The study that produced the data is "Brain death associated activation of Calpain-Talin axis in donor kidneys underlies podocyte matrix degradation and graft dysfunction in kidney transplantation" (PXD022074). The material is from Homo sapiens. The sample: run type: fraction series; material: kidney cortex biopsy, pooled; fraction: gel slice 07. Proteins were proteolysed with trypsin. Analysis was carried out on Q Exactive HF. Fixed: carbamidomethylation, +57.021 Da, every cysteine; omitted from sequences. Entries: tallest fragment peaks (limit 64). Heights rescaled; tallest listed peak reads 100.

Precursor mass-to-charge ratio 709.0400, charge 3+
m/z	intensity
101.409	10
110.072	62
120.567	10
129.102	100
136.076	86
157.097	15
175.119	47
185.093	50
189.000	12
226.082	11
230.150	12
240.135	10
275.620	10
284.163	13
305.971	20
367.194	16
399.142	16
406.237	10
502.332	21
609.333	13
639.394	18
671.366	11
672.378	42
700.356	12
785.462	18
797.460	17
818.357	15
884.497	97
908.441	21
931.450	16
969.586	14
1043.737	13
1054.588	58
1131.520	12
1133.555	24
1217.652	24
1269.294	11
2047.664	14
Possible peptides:
* DSTKYAEIYGISSAHTLLR (confidence 0.90)
Modified residues: none | Precursor error: +6.1 ppm | Intensity explained: 48% | Backbone bonds with an ion: 7 of 18 | Protein match: Alpha-aminoadipic semialdehyde synthase, mitochondrial (AASS, Q9UDR5) | Location: 704-722 | Neutral mass: 2124.098 Da | Residues whose order the peaks leave open: D1-I8, G10-I11, S13-A14, T16-L18
Peak labels:
| m/z | ion |
|---|---|
| 884.497 | y8+ |
| 136.076 | imm. Y |
| 110.072 | imm. H |
| 1054.588 | y10+ |
| 175.119 | y1+ |
| 1217.652 | y11+ |
| 908.441 | b8+ |
| 502.332 | y4+ |
| 639.394 | y5+ |
| 797.460 | y7+ |
| 609.333 | y11++ |
| 230.150 | internal-TK |